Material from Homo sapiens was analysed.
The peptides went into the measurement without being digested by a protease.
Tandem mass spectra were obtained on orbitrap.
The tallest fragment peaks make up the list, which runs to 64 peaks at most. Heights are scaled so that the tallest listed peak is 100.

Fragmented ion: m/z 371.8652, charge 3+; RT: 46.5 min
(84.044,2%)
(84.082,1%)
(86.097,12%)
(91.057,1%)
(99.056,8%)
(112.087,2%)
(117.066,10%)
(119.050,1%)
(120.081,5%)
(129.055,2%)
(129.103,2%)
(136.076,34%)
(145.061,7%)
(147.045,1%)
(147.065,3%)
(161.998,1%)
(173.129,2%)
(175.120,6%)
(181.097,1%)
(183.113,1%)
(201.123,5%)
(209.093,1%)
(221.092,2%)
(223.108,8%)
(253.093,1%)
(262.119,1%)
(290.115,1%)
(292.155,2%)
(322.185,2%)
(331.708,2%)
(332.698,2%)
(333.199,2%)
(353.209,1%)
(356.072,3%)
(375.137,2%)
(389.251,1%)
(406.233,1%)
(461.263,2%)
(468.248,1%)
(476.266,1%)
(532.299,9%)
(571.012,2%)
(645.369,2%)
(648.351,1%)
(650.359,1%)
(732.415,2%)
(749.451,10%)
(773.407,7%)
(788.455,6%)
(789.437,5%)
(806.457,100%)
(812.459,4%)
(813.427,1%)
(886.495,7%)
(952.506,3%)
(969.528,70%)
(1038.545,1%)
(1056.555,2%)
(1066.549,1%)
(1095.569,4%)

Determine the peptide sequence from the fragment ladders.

Given a precursor m/z of 371.8652 and a charge of 3+, the neutral mass equals 1112.574 Da.

y series from the C-terminal end, starting value H2O + H+ (19.018):
y1 175.120: +156.102 = R
y2 322.185: +147.065 = F
y? 749.451: +427.266 = a gap, not read here
y? 806.457: +57.006 = G
y? 969.528: +163.071 = Y
y? 1056.555: +87.027 = S
Interval from the last y ion to the full peptide (MH+): 57.03 = G

So far the sequence reads GSYG[427.266 Da]FR, with masses in place of the unread parts.

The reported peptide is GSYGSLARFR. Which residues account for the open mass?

The gap of 427.266 is SLAR, calculated 427.254.
Whole peptide: calculated 1112.573 Da, measured 1112.574.

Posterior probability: 99%
Peak assignments: [(86.097, "imm L/I"), (112.087, "imm R-NH3"), (117.066, "a2"), (120.081, "imm F"), (136.076, "imm Y"), (145.061, "b2"), (173.129, "int. SL-CO"), (175.120, "y1"), (183.113, "int. SL-H2O"), (201.123, "int. SL"), (221.092, "int. YG"), (290.115, "b3-H2O"), (322.185, "y2"), (331.708, "y5^2+"), (461.263, "y3-NH3"), (476.266, "y8-H2O^2+"), (532.299, "y4-NH3"), (732.415, "y6-NH3"), (749.451, "y6"), (788.455, "y7-H2O"), (789.437, "y7-NH3"), (806.457, "y7"), (952.506, "y8-NH3"), (969.528, "y8"), (1038.545, "y9-H2O"), (1056.555, "y9")]